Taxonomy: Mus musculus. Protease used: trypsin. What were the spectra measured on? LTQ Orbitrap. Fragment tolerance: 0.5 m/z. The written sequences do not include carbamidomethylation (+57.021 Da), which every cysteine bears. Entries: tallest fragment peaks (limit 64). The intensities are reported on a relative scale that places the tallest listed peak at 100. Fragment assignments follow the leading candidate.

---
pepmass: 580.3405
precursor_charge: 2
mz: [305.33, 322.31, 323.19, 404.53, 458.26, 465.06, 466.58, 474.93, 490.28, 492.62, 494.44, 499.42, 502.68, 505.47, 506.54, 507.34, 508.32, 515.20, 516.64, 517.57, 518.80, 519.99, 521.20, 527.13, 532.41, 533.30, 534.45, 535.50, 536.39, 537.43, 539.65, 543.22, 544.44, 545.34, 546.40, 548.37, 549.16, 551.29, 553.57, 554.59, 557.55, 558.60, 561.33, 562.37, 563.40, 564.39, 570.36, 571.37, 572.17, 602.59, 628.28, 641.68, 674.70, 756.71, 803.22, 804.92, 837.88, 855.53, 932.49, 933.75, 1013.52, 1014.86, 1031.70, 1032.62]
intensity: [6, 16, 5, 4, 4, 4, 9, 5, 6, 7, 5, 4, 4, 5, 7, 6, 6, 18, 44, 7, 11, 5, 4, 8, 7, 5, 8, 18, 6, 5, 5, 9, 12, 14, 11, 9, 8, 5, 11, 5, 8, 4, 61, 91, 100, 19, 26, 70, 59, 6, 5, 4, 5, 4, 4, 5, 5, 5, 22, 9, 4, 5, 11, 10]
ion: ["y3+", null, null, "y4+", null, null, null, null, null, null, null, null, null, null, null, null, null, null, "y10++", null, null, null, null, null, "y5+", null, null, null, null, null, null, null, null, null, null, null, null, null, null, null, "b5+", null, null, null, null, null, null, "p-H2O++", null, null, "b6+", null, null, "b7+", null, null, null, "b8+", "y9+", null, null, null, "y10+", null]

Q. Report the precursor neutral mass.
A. Subtract 1.00728 from the m/z and multiply the result by 2: 1158.666 Da.

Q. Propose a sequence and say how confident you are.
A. KVEEAAKVTGK
Probability correct: 99%

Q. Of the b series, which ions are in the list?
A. b5, b6, b7 and b8.

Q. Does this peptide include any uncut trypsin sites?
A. The number of missed sites is 2: after K1 and K7.

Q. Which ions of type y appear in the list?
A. y3, y4, y5, y9 and y10.